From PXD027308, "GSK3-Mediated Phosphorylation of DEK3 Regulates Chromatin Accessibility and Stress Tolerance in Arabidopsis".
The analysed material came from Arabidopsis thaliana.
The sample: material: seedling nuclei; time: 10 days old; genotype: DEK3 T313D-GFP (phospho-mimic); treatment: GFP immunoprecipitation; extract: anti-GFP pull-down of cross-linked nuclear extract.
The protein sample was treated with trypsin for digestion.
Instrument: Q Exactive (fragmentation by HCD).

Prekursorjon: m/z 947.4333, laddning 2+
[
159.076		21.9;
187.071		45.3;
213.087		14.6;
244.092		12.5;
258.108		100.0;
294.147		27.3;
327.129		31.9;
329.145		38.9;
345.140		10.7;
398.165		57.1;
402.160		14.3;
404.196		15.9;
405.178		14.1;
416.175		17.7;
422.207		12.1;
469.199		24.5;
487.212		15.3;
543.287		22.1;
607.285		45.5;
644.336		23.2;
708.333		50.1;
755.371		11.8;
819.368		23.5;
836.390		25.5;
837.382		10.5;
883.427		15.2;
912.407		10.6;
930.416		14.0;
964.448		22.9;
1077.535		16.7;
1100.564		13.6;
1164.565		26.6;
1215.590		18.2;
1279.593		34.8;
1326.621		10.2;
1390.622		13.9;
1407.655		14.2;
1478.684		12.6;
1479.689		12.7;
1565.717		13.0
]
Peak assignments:
m/z 294.147: y2+
m/z 422.207: y3+
m/z 607.285: y5+
m/z 708.333: y6+
m/z 836.390: y7+
m/z 964.448: y8+
m/z 1077.535: y9+
m/z 1164.565: y10+
m/z 1279.593: y11+
m/z 1407.655: y12+
m/z 1478.684: y13+
m/z 1565.717: y14+
m/z 187.071: b2+
m/z 258.108: b3+
m/z 329.145: b4+
m/z 416.175: b5+
m/z 487.212: b6+
m/z 930.416: b10+
m/z 404.196: y3-H2O+
m/z 405.178: y3-NH3+
m/z 543.287: y5-CH4SO+
m/z 644.336: y6-CH4SO+
m/z 819.368: y7-NH3+
m/z 1100.564: y10-CH4SO+
m/z 1215.590: y11-CH4SO+
m/z 1390.622: y12-NH3+
m/z 398.165: b5-H2O+
m/z 469.199: b6-H2O+
m/z 912.407: b10-H2O+
m/z 159.076: a2+
m/z 244.092: internal-QD
m/z 402.160: internal-SAQD
m/z 1479.689: y13+ 13C
Best hit: DAAASAQDSLQQTGQQM(+15.99)K
Confidence in the match: secure
Formula: C74H124N24O32S
Error: -0.7 ppm
Matched intensity: 89%
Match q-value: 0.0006
Observed mass: 1892.852 Da
Order not fixed by the main ion series: D1-A2, G14-Q15, M17-K18